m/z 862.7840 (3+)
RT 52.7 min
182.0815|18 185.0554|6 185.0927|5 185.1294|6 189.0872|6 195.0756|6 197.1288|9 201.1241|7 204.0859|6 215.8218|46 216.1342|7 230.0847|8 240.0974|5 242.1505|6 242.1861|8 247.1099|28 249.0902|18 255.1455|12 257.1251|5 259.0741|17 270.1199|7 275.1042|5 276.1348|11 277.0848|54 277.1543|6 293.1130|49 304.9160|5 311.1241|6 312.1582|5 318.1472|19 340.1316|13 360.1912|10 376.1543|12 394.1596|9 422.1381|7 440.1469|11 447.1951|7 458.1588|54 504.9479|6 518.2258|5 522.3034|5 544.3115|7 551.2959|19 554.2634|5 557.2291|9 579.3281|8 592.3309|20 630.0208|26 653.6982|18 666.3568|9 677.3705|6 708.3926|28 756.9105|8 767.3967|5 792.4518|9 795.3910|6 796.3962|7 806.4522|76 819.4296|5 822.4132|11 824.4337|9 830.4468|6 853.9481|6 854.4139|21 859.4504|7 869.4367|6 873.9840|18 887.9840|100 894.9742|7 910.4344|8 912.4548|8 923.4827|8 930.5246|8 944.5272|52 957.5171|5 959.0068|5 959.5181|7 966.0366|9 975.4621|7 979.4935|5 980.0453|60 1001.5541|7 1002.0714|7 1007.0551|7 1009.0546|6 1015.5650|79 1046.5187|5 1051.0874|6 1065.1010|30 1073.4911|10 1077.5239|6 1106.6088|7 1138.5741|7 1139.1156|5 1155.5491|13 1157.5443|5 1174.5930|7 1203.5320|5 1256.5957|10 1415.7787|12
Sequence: LKKGNYAERVGAGAPVYLAAVM[+15.9949]EY [90%]
Modified residues: oxidation on M22; Theoretical neutral mass: 2585.3312 Da; Precursor mass error: -0.4 ppm; Intensity explained: 57%; Measured neutral mass: 2585.330 Da
Marked peaks: y1 = 182.0815, y2 = 311.1241, y3 = 458.1588, y4 = 557.2291, b2 = 242.1861, b14 = 1415.7787, b14++ = 708.3926, b16++ = 806.4522, b17++ = 887.9840, b18++ = 944.5272, b19++ = 980.0453, b20++ = 1015.5650, b21++ = 1065.1010, y2-H2O = 293.1130, y3-CH4SO = 394.1596, y3-H2O = 440.1469, b20-NH3++ = 1007.0551, int LA = 185.1294, int PV = 197.1288, int AAV = 242.1505, int VM[+15.9949] = 247.1099, int M[+15.9949]E-CO = 249.0902, int GAGA = 257.1251, int M[+15.9949]E-H2O = 259.0741, int M[+15.9949]E = 277.0848, int YL = 277.1543, int AVM[+15.9949] = 318.1472, int PVY = 360.1912, int VM[+15.9949]E = 376.1543, int AVM[+15.9949]E = 447.1951, int PVYLA = 544.3115

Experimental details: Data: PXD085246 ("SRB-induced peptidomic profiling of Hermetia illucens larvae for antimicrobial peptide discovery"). The sample material stems from Hermetia illucens. The sample: material: whole larvae; time: fifth-instar larvae, 24 h after challenge; treatment: untreated control; extract: 8 M urea lysate, ultrafiltration filtrate (peptides). Peptides analyzed as is, no protease digest. The spectra come from Q Exactive HF-X, and fragmentation was by HCD.